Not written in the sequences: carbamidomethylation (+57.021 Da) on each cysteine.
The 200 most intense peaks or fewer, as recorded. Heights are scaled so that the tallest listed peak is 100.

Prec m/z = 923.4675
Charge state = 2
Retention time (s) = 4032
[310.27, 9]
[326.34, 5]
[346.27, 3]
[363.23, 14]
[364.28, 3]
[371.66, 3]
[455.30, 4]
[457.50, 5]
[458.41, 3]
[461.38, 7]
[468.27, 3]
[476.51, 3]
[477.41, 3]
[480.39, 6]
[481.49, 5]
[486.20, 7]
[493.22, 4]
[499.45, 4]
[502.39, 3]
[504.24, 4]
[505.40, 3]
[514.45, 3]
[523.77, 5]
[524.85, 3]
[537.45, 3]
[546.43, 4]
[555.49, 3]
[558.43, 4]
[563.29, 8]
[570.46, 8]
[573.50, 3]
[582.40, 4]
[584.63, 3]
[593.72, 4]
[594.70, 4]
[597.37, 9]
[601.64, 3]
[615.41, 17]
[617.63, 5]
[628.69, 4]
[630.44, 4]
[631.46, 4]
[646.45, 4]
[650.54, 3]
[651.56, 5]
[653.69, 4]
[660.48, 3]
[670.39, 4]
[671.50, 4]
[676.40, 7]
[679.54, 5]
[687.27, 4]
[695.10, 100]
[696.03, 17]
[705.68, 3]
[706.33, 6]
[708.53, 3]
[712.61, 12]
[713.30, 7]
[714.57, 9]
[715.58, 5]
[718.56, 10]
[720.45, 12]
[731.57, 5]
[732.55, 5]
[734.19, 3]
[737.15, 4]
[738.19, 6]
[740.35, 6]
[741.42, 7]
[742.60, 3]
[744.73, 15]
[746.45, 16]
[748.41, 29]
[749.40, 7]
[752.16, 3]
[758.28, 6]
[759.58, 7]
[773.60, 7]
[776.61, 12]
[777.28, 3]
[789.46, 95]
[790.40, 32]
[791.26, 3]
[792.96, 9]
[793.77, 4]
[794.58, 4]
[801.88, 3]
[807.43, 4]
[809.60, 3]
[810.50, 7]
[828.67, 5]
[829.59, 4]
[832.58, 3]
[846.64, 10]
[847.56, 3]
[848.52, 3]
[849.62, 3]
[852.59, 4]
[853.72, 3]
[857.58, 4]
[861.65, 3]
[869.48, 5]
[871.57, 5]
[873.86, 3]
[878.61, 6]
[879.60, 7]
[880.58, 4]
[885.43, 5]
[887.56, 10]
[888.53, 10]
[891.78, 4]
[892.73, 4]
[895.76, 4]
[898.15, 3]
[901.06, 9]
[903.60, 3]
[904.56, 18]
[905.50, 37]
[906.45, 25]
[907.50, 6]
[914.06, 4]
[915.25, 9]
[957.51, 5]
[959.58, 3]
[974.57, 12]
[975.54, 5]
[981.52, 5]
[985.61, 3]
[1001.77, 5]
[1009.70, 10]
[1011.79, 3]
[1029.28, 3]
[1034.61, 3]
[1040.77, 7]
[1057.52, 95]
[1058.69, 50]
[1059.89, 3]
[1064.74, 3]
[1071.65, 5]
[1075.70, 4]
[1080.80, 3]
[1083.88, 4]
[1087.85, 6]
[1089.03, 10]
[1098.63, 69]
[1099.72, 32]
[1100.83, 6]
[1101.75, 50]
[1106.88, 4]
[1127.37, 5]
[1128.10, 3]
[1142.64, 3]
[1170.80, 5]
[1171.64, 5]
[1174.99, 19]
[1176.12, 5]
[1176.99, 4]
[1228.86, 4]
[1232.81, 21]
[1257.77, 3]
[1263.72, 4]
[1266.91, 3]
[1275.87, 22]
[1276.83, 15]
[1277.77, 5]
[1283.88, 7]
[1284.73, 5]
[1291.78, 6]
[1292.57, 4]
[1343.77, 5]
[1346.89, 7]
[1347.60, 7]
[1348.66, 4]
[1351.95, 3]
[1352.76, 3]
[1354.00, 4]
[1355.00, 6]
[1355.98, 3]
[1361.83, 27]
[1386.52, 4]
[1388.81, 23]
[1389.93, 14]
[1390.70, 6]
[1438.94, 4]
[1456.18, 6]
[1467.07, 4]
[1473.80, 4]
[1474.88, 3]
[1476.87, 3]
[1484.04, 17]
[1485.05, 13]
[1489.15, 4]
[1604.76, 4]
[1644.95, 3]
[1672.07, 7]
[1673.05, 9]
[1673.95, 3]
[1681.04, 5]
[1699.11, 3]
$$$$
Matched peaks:
  563.29 y5
  676.40 y6 +I
  789.46 y7 +L
  904.56 y8 +D
  1098.63 y10 +PP
  748.41 b6
  1057.52 b9 +PPD
  887.56 y8-NH3
  720.45 a6
  363.23 y3 or a3
  749.40 b6 isotope
  790.40 y7 isotope
  1058.69 b9 isotope
  1099.72 y10 isotope
Proposed sequence: LNYSNRPPDLIAEGMR
Match confidence: very high
Mass error: +0.1 ppm; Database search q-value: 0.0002; Source protein: Aminotransferase, class I and II family protein (MXAN_0212, Q1DFS9); Protein positions: 380-395; Precursor neutral mass: 1844.920 Da; Order not fixed by the main ion series: L1-R6, A12-R16

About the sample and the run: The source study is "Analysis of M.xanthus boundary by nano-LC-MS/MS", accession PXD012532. Sample source (organism): Myxococcus xanthus DK 1622. The proteins had been digested by trypsin. Acquisition details: instrument LTQ Orbitrap Velos, fragmentation CID. Low-resolution MS/MS; allow 0.5 m/z on fragment masses.